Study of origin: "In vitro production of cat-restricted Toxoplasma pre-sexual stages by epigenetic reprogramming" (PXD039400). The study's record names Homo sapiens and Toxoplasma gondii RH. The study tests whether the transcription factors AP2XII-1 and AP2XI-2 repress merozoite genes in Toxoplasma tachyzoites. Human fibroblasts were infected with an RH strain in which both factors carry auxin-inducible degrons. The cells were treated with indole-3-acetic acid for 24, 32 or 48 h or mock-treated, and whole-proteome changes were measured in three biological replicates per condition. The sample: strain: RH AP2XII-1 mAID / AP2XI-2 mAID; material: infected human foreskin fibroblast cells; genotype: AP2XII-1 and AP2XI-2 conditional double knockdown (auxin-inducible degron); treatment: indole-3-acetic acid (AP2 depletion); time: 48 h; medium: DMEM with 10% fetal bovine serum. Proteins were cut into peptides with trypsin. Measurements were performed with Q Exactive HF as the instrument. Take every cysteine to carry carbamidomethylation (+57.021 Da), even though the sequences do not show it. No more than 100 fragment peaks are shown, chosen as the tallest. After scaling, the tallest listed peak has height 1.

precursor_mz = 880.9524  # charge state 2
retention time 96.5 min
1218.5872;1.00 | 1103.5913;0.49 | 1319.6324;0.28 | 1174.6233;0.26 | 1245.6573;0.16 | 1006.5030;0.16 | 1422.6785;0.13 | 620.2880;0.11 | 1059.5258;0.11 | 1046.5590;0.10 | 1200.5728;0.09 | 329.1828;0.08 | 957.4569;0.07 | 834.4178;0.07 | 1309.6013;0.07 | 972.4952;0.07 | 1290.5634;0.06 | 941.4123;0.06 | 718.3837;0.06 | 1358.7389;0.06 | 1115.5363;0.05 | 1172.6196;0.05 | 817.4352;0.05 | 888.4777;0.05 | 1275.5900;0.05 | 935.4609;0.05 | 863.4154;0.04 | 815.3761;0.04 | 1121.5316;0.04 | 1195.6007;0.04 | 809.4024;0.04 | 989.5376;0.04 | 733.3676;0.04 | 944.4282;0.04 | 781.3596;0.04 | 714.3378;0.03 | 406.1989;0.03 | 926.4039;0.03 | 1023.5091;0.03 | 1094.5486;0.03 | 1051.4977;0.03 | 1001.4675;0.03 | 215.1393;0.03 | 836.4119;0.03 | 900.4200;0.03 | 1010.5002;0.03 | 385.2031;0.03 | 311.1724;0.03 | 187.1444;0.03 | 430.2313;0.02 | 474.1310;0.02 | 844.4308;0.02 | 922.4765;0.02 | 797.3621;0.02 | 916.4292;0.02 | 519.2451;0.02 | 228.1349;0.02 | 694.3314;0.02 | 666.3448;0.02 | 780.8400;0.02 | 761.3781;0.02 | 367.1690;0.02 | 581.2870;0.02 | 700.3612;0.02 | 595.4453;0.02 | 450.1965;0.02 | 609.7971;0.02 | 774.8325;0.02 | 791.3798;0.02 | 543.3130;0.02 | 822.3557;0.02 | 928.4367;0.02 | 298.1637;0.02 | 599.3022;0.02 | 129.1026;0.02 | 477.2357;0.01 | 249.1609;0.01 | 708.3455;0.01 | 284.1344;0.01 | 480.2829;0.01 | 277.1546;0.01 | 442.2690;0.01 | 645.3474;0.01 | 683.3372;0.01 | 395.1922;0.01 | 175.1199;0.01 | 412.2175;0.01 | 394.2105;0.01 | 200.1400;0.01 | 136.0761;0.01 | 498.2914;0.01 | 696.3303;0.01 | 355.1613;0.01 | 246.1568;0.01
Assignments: y1-H2O = 129.10, a2 = 187.14, LN-CO internal = 200.14, b2 = 215.14, LN internal = 228.13, b3-H2O = 311.17, b3 = 329.18, b4 = 442.27, y4 = 519.25, b5 = 543.31, PDATTL internal = 599.30, y11^2 = 609.80, y5 = 620.29, y13-NH3^2 = 708.35, y6 = 733.37, b8-NH3 = 809.40, y7 = 834.42, y8 = 935.46, y9 = 1006.50, y10 = 1121.53, y11-H2O = 1200.57, y11 = 1218.59, y12 = 1319.63
Best match: TLNLTPDATTLTDEQK (prob. 99%)
Molecular formula: C74H125N19O30
Monoisotopic mass: 1759.8840 Da
Backbone bonds with an ion: 11 of 15
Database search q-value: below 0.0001
Source protein: Mitochondrial import inner membrane translocase subunit TIM22 (BN1205_066690, B9PMH5)
Taxon: Toxoplasma gondii